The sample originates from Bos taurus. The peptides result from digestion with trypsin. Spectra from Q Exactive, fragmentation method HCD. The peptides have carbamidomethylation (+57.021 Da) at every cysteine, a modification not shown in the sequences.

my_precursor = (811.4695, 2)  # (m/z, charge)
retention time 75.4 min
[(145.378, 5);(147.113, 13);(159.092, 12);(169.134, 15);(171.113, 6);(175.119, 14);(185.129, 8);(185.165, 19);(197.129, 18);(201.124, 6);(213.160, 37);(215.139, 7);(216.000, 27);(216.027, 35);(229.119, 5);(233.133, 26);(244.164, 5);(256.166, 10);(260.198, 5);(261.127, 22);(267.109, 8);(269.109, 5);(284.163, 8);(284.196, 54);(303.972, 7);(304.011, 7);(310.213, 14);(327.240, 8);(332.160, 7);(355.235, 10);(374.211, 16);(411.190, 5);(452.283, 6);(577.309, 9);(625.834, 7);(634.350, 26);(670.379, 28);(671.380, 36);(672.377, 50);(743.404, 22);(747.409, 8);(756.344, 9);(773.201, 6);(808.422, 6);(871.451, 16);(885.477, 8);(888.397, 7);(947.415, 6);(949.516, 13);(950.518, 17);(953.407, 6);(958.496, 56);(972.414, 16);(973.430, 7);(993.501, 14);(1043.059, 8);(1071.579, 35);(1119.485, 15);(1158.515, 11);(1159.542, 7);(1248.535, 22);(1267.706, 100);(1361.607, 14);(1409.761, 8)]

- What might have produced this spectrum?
  VLAAPVISQAPEALSR, probability 0.99

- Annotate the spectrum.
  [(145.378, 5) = ?;(147.113, 13) = ?;(159.092, 12) = ?;(169.134, 15) = internal-PV-CO;(171.113, 6) = ?;(175.119, 14) = y1;(185.129, 8) = internal-LA;(185.165, 19) = a2;(197.129, 18) = internal-PV;(201.124, 6) = internal-IS;(213.160, 37) = b2;(215.139, 7) = ?;(216.000, 27) = ?;(216.027, 35) = ?;(229.119, 5) = ?;(233.133, 26) = ?;(244.164, 5) = ?;(256.166, 10) = internal-LAA;(260.198, 5) = ?;(261.127, 22) = ?;(267.109, 8) = ?;(269.109, 5) = ?;(284.163, 8) = ?;(284.196, 54) = b3;(303.972, 7) = ?;(304.011, 7) = ?;(310.213, 14) = internal-PVI;(327.240, 8) = a4;(332.160, 7) = ?;(355.235, 10) = b4;(374.211, 16) = ?;(411.190, 5) = ?;(452.283, 6) = b5;(577.309, 9) = y11-NH3^2;(625.834, 7) = y12-NH3^2;(634.350, 26) = y12^2;(670.379, 28) = ?;(671.380, 36) = ?;(672.377, 50) = y6;(743.404, 22) = y7;(747.409, 8) = ?;(756.344, 9) = ?;(773.201, 6) = ?;(808.422, 6) = ?;(871.451, 16) = y8;(885.477, 8) = ?;(888.397, 7) = ?;(947.415, 6) = ?;(949.516, 13) = ?;(950.518, 17) = ?;(953.407, 6) = ?;(958.496, 56) = y9;(972.414, 16) = ?;(973.430, 7) = ?;(993.501, 14) = ?;(1043.059, 8) = ?;(1071.579, 35) = y10;(1119.485, 15) = ?;(1158.515, 11) = ?;(1159.542, 7) = ?;(1248.535, 22) = ?;(1267.706, 100) = y12;(1361.607, 14) = ?;(1409.761, 8) = y14]